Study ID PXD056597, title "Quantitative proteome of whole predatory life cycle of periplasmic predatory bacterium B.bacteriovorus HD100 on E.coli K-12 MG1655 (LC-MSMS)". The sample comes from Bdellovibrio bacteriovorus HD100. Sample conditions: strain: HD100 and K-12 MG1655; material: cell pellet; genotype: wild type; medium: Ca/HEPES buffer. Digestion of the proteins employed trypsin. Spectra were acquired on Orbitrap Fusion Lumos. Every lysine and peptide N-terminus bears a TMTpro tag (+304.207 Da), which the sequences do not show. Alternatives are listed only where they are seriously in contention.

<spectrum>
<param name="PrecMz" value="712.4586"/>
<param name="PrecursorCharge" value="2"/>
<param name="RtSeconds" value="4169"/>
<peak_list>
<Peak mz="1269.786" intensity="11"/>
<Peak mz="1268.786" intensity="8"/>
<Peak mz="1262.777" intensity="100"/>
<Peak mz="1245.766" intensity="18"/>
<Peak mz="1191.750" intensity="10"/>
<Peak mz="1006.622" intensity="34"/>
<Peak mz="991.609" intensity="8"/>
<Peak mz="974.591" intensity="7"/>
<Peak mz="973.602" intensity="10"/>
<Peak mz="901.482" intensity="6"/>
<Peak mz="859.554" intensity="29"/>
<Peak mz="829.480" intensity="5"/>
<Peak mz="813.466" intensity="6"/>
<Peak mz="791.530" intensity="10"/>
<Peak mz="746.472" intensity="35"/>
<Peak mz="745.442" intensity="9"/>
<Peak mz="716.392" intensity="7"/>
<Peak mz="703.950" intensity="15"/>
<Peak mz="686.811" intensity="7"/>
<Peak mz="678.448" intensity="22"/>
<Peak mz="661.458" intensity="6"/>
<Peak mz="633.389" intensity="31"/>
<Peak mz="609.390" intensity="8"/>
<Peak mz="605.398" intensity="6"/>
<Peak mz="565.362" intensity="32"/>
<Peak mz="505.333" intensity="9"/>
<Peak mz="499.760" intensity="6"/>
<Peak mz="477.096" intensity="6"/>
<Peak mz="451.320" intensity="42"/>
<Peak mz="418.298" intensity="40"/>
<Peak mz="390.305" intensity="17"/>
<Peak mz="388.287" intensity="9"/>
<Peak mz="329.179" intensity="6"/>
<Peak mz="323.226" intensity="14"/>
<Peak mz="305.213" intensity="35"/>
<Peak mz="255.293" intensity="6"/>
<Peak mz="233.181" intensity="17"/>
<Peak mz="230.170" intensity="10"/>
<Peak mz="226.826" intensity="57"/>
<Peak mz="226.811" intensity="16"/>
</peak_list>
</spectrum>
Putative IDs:
#1 ISQLINK - 98%
Calculated monoisotopic mass: 1422.9055 Da
Error: -2.0 ppm
Share of listed intensity explained: 51%
Bond coverage: 6 of 6
Species: Bdellovibrio bacteriovorus
Observed mass: 1422.903 Da
Annotated peaks: y1 = 451.32 | y2 = 565.36 | y3 = 678.45 | y4 = 791.53 | y6 = 1006.62 | b1 = 418.30 | b2 = 505.33 | b3 = 633.39 | b4 = 746.47 | b5 = 859.55 | b6 = 973.60 | a1 = 390.31 | a3 = 605.40 | prec-NH3++ = 703.95 | int(SQL) = 329.18 | tag ion = 305.21